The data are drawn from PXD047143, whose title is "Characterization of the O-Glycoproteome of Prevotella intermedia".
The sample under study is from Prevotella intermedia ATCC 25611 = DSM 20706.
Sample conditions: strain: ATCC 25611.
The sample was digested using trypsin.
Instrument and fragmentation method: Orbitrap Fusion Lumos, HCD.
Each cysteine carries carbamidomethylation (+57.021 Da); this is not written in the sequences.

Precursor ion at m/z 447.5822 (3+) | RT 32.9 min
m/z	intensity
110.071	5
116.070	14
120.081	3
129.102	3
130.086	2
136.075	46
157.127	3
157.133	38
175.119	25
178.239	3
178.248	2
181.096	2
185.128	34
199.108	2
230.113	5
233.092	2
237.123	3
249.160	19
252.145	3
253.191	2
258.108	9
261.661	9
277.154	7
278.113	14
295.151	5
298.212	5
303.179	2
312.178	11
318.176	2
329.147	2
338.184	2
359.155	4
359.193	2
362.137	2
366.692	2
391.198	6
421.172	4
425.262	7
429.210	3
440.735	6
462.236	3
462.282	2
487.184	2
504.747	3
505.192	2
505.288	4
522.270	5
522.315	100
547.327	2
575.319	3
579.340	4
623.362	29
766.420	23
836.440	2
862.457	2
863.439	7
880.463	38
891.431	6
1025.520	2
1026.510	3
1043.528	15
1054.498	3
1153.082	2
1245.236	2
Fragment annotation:
175.119,y1
312.178,y2
425.262,y3
522.315,y4
261.661,y4(2+)
623.362,y5
766.420,y6
880.463,y7
440.735,y7(2+)
1043.528,y8
522.270,y8(2+)
185.128,b2
298.212,b3
575.319,b5
295.151,y2-17
505.288,y4-17
303.179,y5-18(2+)
862.457,y7-18
863.439,y7-17
1025.520,y8-18
1026.510,y8-17
157.133,a2
547.327,a5
181.096,int(TP-18)
199.108,int(TP)
230.113,int(NE(me)-28)
249.160,int(LY-28)
258.108,int(NE(me))
277.154,int(LY)
278.113,int(YN)
359.155,int(NE(me)T)
391.198,int(LYN)
421.172,int(YNE(me))
462.236,int(ALYN)
110.071,immonium H
136.075,immonium Y
ID: IALYNE(me)TPLHR
P(correct): 90%
Mods: methylation on E6
Formula: C61H97N17O17
Theoretical neutral mass: 1339.7248 Da
Mass error: -0.0 ppm